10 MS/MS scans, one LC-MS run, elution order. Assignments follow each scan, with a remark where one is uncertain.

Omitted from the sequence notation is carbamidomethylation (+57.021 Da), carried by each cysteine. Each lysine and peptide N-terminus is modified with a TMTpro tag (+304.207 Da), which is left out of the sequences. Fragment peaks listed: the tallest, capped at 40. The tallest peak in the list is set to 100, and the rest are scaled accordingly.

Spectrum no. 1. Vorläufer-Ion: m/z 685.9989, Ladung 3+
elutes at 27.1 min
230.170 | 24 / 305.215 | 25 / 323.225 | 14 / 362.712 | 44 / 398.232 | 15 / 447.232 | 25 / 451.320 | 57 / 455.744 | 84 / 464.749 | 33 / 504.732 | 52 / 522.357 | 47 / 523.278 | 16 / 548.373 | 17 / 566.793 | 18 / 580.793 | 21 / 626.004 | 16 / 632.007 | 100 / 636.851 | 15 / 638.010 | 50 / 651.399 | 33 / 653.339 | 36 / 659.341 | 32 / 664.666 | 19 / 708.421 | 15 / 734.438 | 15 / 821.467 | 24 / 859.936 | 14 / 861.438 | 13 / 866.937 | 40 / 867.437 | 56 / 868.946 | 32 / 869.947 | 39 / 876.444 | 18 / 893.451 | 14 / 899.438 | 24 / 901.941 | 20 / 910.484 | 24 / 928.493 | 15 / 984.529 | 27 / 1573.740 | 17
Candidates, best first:
1. HRGS[Phospho]ADYSM[Oxidation]EAK [0.99]
Mods: phosphorylation on S4 and oxidation on M9; Precursor mass error: +0.3 ppm; Measured neutral mass: 2054.975 Da
Fragment matches: 305.215 [cleaved tag] | 362.712 [b4-H3PO4++] | 398.232 [b5-H3PO4++] | 451.320 [y1] | 455.744 [b6-H3PO4++] | 504.732 [b6++] | 522.357 [y2] | 580.793 [b8-H3PO4++] | 651.399 [y3] | 653.339 [precursor-H3PO4+++] | 664.666 [precursor-CH4SO+++] | 734.438 [y4-CH4SO] | 821.467 [y5-CH4SO] | 910.484 [b6-H3PO4] | 984.529 [y6-CH4SO]

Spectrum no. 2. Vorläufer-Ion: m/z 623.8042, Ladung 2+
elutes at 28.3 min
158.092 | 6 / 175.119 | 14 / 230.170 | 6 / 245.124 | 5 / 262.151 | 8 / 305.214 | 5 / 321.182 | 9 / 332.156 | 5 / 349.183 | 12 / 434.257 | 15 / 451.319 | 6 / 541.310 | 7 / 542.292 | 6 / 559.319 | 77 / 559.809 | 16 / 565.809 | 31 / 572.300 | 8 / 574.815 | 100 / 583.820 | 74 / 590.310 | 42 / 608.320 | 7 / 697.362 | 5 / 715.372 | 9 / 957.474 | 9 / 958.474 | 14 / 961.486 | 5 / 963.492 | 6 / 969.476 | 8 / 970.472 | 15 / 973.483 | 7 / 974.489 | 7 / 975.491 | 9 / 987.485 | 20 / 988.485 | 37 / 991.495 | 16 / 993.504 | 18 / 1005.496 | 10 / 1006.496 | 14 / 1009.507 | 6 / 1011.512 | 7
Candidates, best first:
1. ESS[Phospho]PLSSR [0.90]
2. ES[Phospho]SPLSSR [0.10]
Mods: phosphorylation on S3; Precursor mass error: +0.9 ppm; Measured neutral mass: 1245.594 Da
Fragment matches, assuming the first: 158.092 [y1-NH3] | 175.119 [y1] | 245.124 [y2-NH3] | 262.151 [y2] | 305.214 [cleaved tag] | 332.156 [y3-NH3] | 349.183 [y3] | 434.257 [b1] | 541.310 [y5-H2O] | 542.292 [y5-NH3] | 559.319 [y5] | 574.815 [precursor-H3PO4++] | 590.310 [b3-H3PO4] | 715.372 [y7-H3PO4]

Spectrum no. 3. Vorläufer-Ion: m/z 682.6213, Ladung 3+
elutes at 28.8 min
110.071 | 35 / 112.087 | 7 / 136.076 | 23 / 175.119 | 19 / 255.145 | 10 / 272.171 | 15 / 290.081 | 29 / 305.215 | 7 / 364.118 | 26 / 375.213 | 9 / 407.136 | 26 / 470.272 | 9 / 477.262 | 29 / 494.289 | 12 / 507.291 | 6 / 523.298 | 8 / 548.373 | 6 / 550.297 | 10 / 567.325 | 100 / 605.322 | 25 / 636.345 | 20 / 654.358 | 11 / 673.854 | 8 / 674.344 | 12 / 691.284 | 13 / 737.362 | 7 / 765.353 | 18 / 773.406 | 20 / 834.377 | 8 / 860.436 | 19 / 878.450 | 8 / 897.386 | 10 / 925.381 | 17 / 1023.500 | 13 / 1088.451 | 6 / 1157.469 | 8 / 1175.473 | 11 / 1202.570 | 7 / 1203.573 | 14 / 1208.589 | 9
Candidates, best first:
1. GDQCCYSHS[Phospho]PPTPR [0.98]
Mods: phosphorylation on S9; Precursor mass error: -1.8 ppm; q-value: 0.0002; Measured neutral mass: 2044.842 Da
Fragment matches: 110.071 [imm(H)] | 112.087 [imm(R-NH3)] | 136.076 [imm(Y)] | 175.119 [y1] | 255.145 [y2-NH3] | 272.171 [y2] | 305.215 [cleaved tag] | 470.272 [y4] | 477.262 [b2] | 550.297 [y5-NH3] | 567.325 [y5] | 605.322 [b3] | 636.345 [y6-H3PO4] | 691.284 [b9-H3PO4++] | 737.362 [a4] | 765.353 [b4] | 773.406 [y7-H3PO4] | 860.436 [y8-H3PO4] | 897.386 [a5] | 925.381 [b5] | 1023.500 [y9-H3PO4] | 1088.451 [b6] | 1157.469 [b7-H2O] | 1175.473 [b7]

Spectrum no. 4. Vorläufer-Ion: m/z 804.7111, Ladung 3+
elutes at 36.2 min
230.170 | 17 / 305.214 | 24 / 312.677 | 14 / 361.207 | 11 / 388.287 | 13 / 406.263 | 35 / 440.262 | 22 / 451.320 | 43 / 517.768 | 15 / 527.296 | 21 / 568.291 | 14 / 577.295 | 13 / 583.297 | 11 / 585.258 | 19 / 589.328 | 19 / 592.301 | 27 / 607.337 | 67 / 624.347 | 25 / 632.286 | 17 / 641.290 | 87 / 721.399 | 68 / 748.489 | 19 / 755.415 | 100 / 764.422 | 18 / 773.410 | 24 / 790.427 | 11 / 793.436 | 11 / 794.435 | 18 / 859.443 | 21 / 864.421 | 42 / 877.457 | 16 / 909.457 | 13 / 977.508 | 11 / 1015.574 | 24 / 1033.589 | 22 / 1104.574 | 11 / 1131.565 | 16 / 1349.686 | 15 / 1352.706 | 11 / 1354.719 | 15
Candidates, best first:
1. AGSSPCLGSSSAASS[Phospho]PPPPASR [0.80]
2. AGSSPCLGSSSAAS[Phospho]SPPPPASR [0.10]
Measured neutral mass: 2411.111 Da
Fragment matches, assuming the first: 305.214 [cleaved tag] | 312.677 [y6++] | 361.207 [y7++] | 527.296 [y5] | 589.328 [b4-H2O] | 607.337 [b4] | 624.347 [y6] | 721.399 [y7] | 790.427 [y8-H3PO4] | 864.421 [b6] | 877.457 [y9-H3PO4] | 977.508 [b7]

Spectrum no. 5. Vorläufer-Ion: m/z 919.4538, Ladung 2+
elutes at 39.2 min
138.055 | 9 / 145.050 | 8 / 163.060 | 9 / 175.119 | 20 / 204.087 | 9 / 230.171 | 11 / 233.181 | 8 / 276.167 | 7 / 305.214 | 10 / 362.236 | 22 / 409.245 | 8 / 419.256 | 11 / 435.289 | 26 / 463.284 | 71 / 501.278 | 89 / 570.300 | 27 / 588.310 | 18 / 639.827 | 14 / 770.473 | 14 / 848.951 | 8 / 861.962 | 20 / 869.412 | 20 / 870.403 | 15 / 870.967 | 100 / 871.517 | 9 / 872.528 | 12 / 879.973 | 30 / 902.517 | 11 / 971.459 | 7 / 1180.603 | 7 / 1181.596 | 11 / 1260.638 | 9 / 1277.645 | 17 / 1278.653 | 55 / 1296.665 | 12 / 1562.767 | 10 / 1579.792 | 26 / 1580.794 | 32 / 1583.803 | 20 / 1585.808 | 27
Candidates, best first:
1. GTPPLTPSDS[Phospho]PQTR [0.60]
2. GTPPLTPS[Phospho]DSPQTR [0.35]
Measured neutral mass: 1836.893 Da
Fragment matches, assuming the first: 175.119 [y1] | 276.167 [y2] | 305.214 [cleaved tag] | 362.236 [b1] | 409.245 [int(TPPL)] | 435.289 [a2] | 463.284 [b2] | 501.278 [y4] | 570.300 [y5-H3PO4] | 770.473 [b5] | 869.412 [y8-H3PO4] | 871.517 [b6] | 1180.603 [y11-H3PO4] | 1277.645 [y12-H3PO4]

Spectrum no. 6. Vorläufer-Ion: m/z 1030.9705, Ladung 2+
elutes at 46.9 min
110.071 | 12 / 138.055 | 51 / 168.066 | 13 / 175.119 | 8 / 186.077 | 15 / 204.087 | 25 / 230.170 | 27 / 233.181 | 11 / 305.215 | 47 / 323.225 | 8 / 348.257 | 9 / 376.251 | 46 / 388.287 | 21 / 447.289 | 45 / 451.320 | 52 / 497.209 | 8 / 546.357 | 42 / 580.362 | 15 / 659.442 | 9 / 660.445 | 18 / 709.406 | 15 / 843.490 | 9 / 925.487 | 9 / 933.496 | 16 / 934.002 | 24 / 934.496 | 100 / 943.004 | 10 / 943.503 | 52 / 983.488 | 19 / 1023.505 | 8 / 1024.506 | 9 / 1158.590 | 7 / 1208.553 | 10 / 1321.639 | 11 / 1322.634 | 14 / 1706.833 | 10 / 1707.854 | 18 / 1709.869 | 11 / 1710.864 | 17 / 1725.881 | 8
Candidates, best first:
1. AAVLS[Phospho]DS[Phospho]EDEEK [0.99]
Mods: phosphorylation on S5 and phosphorylation on S7; Precursor mass error: +0.7 ppm; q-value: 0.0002; Measured neutral mass: 2059.926 Da
Fragment matches: 305.215 [cleaved tag] | 348.257 [a1] | 376.251 [b1] | 447.289 [b2] | 451.320 [y1] | 546.357 [b3] | 580.362 [y2] | 659.442 [b4] | 709.406 [y3] | 843.490 [b6-H3PO4]

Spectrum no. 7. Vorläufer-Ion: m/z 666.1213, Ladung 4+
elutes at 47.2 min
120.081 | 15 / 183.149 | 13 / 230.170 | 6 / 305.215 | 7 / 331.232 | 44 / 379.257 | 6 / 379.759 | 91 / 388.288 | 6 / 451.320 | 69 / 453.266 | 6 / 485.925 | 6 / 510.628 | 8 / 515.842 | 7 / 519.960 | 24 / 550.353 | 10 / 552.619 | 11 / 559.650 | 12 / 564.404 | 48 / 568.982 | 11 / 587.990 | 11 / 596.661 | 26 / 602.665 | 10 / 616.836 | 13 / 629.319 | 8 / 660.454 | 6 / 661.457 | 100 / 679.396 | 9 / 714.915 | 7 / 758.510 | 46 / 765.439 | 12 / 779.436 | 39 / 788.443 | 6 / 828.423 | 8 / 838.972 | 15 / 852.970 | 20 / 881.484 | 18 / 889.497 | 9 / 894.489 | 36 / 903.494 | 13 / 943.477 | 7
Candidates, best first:
1. RKHS[Phospho]EEAEFTPPLK [0.99]
Mods: phosphorylation on S4; Precursor mass error: +2.0 ppm; Measured neutral mass: 2660.456 Da
Fragment matches: 120.081 [imm(F)] | 305.215 [cleaved tag] | 331.232 [y3++] | 379.759 [y4++] | 451.320 [y1] | 485.925 [b6+++] | 515.842 [b3++] | 550.353 [b4-H3PO4++] | 552.619 [b8+++] | 564.404 [y2] | 661.457 [y3] | 679.396 [b6-H3PO4++] | 714.915 [b7-H3PO4++] | 758.510 [y4] | 779.436 [b8-H3PO4++] | 828.423 [b8++] | 852.970 [b9-H3PO4++] | 903.494 [b10-H3PO4++] | 943.477 [b10-H2O++]

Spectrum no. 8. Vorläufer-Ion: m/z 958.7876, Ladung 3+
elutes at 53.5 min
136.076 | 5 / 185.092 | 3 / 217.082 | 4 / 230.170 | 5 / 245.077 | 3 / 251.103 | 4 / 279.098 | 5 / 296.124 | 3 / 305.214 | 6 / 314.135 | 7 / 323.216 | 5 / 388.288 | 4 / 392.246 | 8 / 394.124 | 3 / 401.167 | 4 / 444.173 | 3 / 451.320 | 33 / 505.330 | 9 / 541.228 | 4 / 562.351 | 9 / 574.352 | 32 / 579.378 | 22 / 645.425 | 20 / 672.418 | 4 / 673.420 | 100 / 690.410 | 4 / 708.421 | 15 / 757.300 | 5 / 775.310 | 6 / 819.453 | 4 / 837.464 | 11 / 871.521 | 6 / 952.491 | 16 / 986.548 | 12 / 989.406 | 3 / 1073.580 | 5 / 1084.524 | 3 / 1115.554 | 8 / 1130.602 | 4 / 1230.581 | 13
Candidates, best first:
1. SLS[Phospho]VPTDSGTTDVDYDEEQK [0.98]
Mods: phosphorylation on S3; Precursor mass error: +2.0 ppm; Measured neutral mass: 2873.341 Da
Fragment matches: 136.076 [imm(Y)] | 217.082 [int(TD)] | 245.077 [int(DE)] | 251.103 [int(DY-CO)] | 279.098 [int(DY)] | 296.124 [int(PTD-H2O)] | 305.214 [cleaved tag] | 314.135 [int(PTD)] | 392.246 [b1] | 394.124 [int(DYD)] | 401.167 [int(PTDS)] | 451.320 [y1] | 505.330 [b2] | 562.351 [y2-NH3] | 574.352 [b3-H3PO4] | 579.378 [y2] | 673.420 [b4-H3PO4] | 690.410 [y3-H2O] | 708.421 [y3] | 819.453 [y4-H2O] | 837.464 [y4] | 871.521 [b6-H3PO4] | 952.491 [y5] | 986.548 [b7-H3PO4] | 1073.580 [b8-H3PO4] | 1084.524 [b7] | 1115.554 [y6] | 1130.602 [b9-H3PO4] | 1230.581 [y7]

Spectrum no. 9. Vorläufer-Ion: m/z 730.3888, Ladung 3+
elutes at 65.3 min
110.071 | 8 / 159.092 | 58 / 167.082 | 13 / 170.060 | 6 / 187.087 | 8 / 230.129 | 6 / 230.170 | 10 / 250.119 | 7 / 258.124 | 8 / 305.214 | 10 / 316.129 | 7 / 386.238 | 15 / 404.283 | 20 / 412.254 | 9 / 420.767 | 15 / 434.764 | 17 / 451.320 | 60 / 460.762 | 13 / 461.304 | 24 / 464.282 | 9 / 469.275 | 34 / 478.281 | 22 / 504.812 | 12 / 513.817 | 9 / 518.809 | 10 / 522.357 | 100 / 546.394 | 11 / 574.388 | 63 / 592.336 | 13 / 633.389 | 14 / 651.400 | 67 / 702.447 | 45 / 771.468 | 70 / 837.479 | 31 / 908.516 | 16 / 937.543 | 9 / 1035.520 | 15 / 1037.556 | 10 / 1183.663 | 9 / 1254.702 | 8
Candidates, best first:
1. VGLQS[Phospho]PSVEAWEAK [0.99]
Mods: phosphorylation on S5; Precursor mass error: +0.9 ppm; Measured neutral mass: 2188.145 Da
Fragment matches: 159.092 [imm(W)] | 230.129 [int(AW-CO)] | 258.124 [int(AW)] | 305.214 [cleaved tag] | 316.129 [int(WE)] | 404.283 [b1] | 451.320 [y1] | 461.304 [b2] | 522.357 [y2] | 546.394 [a3] | 574.388 [b3] | 633.389 [y3-H2O] | 651.400 [y3] | 702.447 [b4] | 771.468 [b5-H3PO4] | 837.479 [y4] | 908.516 [y5] | 1035.520 [b7-H2O] | 1037.556 [y6] | 1183.663 [b9-H3PO4] | 1254.702 [b10-H3PO4]

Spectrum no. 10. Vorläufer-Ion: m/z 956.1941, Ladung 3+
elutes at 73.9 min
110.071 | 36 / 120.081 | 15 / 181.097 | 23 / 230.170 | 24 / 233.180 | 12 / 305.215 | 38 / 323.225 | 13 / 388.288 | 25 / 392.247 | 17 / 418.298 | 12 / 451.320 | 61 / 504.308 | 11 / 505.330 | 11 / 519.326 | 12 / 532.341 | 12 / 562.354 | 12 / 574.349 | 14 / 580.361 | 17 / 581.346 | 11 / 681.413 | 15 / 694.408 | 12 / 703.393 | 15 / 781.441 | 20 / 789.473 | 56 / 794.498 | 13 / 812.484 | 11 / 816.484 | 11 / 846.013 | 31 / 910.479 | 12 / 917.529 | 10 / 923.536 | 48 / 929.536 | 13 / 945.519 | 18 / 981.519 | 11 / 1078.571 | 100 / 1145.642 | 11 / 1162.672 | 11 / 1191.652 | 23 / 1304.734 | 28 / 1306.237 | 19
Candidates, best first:
1. SLS[Phospho]ELESLKLPAESNEK [0.99]
Mods: phosphorylation on S3; Precursor mass error: +1.6 ppm; Measured neutral mass: 2865.560 Da
Fragment matches: 305.215 [cleaved tag] | 392.247 [b1] | 451.320 [y1] | 505.330 [b2] | 562.354 [y2-H2O] | 574.349 [b3-H3PO4] | 580.361 [y2] | 694.408 [y3] | 703.393 [b4-H3PO4] | 781.441 [y4] | 789.473 [b9-H3PO4++] | 812.484 [y9++] | 816.484 [b5-H3PO4] | 846.013 [b10-H3PO4++] | 910.479 [y5] | 923.536 [precursor-H3PO4+++] | 945.519 [b6-H3PO4] | 981.519 [y6] | 1078.571 [y7] | 1145.642 [b8-H3PO4] | 1191.652 [y8]

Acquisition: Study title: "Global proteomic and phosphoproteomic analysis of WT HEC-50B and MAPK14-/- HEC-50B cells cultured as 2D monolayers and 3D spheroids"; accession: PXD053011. The sample is from Homo sapiens. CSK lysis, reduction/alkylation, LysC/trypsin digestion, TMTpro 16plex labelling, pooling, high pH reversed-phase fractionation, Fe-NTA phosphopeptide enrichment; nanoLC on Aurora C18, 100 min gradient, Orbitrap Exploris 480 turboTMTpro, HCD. The sample: strain: HEC-50B; material: cells; time: 12 days culture; extract: phosphopeptides (Fe-NTA enrichment); mixed conditions: wild type and MAPK14 knockout, 2D monolayer and 3D spheroid; fraction: 4. Proteolysis was carried out with trypsin. MS instrument: Orbitrap Exploris 480 | fragmentation: HCD.